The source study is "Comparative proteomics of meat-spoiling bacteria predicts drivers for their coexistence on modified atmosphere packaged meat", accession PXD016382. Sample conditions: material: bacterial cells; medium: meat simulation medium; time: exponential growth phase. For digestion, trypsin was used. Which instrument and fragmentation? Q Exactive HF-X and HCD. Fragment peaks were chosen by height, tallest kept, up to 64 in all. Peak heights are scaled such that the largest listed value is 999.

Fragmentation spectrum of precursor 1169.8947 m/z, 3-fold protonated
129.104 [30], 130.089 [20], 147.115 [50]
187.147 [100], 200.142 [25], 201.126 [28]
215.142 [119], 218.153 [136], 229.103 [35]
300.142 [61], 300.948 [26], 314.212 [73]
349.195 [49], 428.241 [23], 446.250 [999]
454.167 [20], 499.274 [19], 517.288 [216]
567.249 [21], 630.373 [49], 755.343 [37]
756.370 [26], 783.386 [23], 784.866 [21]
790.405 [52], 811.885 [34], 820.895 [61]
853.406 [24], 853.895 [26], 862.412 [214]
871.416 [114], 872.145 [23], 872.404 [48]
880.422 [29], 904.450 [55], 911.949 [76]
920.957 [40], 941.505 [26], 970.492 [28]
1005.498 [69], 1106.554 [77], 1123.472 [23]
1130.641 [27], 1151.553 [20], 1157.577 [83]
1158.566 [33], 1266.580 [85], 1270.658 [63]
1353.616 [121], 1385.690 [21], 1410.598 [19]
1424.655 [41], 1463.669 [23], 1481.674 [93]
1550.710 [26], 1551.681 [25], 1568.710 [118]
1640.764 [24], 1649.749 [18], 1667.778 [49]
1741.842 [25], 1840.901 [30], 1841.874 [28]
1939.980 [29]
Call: TIVYNVNHSELDGS(-18.01)ETVVSGASC(+57.02)TTNC(+57.02)LAPMAK - 65% / TIVYNVNHSELDGSE(-18.01)TVVSGASC(+57.02)TTNC(+57.02)LAPMAK - 10% / TIVYNVNHSELD(-18.01)GSETVVSGASC(+57.02)TTNC(+57.02)LAPMAK - 10%
Observed mass: 3506.662 Da
Ions assigned (best match):
129.104 [30] "y(1)-H2O", 130.089 [20] "y(1)-NH3", 147.115 [50] "y(1)"
187.147 [100] "a(2)", 200.142 [25] "y(2)-H2O", 201.126 [28] "y(2)-NH3"
215.142 [119] "b(2)", 218.153 [136] "y(2)", 229.103 [35] "PM internal"
300.142 [61] "APM internal", 300.948 [26] "?", 314.212 [73] "b(3)"
349.195 [49] "y(3)", 428.241 [23] "y(4)-H2O", 446.250 [999] "y(4)"
454.167 [20] "?", 499.274 [19] "?", 517.288 [216] "y(5)"
567.249 [21] "?", 630.373 [49] "y(6)", 755.343 [37] "?"
756.370 [26] "b(14)²⁺", 783.386 [23] "?", 784.866 [21] "?"
790.405 [52] "y(7)", 811.885 [34] "b(15)-H2O²⁺", 820.895 [61] "b(15)²⁺"
853.406 [24] "?", 853.895 [26] "?", 862.412 [214] "b(16)-H2O²⁺"
871.416 [114] "b(16)²⁺", 872.145 [23] "?", 872.404 [48] "?"
880.422 [29] "?", 904.450 [55] "y(8)", 911.949 [76] "b(17)-H2O²⁺"
920.957 [40] "b(17)²⁺", 941.505 [26] "b(8)", 970.492 [28] "b(18)²⁺"
1005.498 [69] "y(9)", 1106.554 [77] "y(10)", 1123.472 [23] "?"
1130.641 [27] "?", 1151.553 [20] "?", 1157.577 [83] "b(10)"
1158.566 [33] "?", 1266.580 [85] "y(11)", 1270.658 [63] "b(11)"
1353.616 [121] "y(12)", 1385.690 [21] "b(12)", 1410.598 [19] "?"
1424.655 [41] "y(13)", 1463.669 [23] "y(14)-H2O", 1481.674 [93] "y(14)"
1550.710 [26] "y(15)-H2O", 1551.681 [25] "y(15)-NH3", 1568.710 [118] "y(15)"
1640.764 [24] "?", 1649.749 [18] "?", 1667.778 [49] "y(16)"
1741.842 [25] "b(16)", 1840.901 [30] "b(17)", 1841.874 [28] "?"
1939.980 [29] "b(18)"